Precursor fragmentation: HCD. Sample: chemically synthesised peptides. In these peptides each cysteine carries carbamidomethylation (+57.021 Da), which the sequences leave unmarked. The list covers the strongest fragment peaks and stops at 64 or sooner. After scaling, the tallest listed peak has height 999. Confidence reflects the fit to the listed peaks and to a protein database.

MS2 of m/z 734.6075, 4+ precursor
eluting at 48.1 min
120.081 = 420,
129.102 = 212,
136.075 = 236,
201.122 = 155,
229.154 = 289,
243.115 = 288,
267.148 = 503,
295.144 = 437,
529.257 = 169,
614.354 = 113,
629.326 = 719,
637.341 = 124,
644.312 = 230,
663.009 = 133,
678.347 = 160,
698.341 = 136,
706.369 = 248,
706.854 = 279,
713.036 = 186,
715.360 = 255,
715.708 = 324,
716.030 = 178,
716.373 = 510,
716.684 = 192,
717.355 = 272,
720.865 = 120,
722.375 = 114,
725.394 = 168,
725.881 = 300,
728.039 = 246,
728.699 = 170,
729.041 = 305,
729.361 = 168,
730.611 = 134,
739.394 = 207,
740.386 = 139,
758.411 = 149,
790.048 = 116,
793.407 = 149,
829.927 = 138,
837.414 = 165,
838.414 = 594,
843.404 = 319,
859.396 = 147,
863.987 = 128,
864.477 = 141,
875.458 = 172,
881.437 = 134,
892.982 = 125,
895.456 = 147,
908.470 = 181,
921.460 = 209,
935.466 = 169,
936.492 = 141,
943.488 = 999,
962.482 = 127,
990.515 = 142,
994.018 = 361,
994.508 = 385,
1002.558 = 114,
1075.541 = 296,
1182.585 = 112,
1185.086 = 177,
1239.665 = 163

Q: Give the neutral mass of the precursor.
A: It comes to 2934.401 Da, via (m/z − 1.00728) × 4.

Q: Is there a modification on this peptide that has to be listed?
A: No, none.

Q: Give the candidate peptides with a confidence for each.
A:
* FFLCSMYTPICLEDYKKPLPPCR (99%)

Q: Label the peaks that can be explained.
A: imm(F) 120.081, imm(Y) 136.075, a_2+ 267.148, b_2+ 295.144, y_4+ 529.257, y_15+++ 629.326, y_10++ 637.341, y_16+++ 663.009, y_17+++ 717.355, y_6-NH3+ 722.375, y_6+ 739.394, y_12++ 758.411, y_19+++ 790.048, y_13++ 838.414, y_20+++ 843.404, y_15++ 943.488, y_16++ 994.018, y_17++ 1075.541

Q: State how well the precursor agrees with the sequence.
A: The calculated m/z comes out at 734.6058, for an error of +2.3 ppm.